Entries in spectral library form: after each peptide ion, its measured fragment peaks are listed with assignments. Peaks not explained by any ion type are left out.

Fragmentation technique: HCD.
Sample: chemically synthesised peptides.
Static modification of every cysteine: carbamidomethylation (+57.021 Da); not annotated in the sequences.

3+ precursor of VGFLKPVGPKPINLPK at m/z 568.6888
120.081	58	imm(F)
129.102	93	a2+
130.086	11	y1-NH3+
147.112	26	y1+
157.096	8	b2+
169.133	15	PV-CO internal
177.102	13	GF-CO internal
183.148	13	PI-CO internal
197.127	14	PV internal
205.098	10	GF internal
211.143	9	PI internal
226.154	32	y2-H2O+
242.185	14	LK internal
244.165	100	y2+
283.176	7	GPK internal
304.164	19	b3+
325.186	19	PIN internal
341.217	8	y6++
357.247	5	y3+
389.253	6	FLK internal
438.268	9	PINL internal
479.297	13	PVGPK internal
482.303	6	y9++
516.660	5	y14+++
516.997	6	y14+++ M+1
531.830	6	y10++
535.664	14	y15+++
580.362	48	y11++
642.394	8	b6+
644.405	19	y12++
681.426	38	y6+
700.952	9	y13++
802.995	8	y15++
906.566	6	y8+
963.595	8	y9+
1159.711	25	y11+
Confidence in the match: confident

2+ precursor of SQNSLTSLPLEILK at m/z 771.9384
129.101	5	y1-H2O+
130.086	3	y1-NH3+
147.112	8	y1+
174.087	3	NS-CO internal
188.102	3	a2+
198.086	5	b2-H2O+
199.070	10	b2-NH3+
202.081	13	NS internal
211.144	4	LP internal
216.097	76	b2+
260.195	17	y2+
297.154	5	NSL-H2O internal
312.128	4	b3-H2O+
313.113	10	b3-NH3+
315.164	8	NSL internal
330.139	16	b3+
340.186	24	PLE internal
373.279	14	y3+
399.159	17	b4-H2O+
400.147	5	b4-NH3+
416.213	6	NSLT internal
417.172	18	b4+
453.268	26	LPLE internal
502.260	4	a5+
512.242	7	b5-H2O+
530.256	4	b5+
566.353	14	PLEIL internal
712.458	100	y6+
813.411	4	b8-H2O+
825.543	23	y7+
912.572	49	y8+
1013.620	100	y9+
1126.705	30	y10+
1213.736	23	y11+
1309.763	4	y12-H2O+
1310.740	5	y12-NH3+
1327.778	33	y12+
Confidence in the match: confident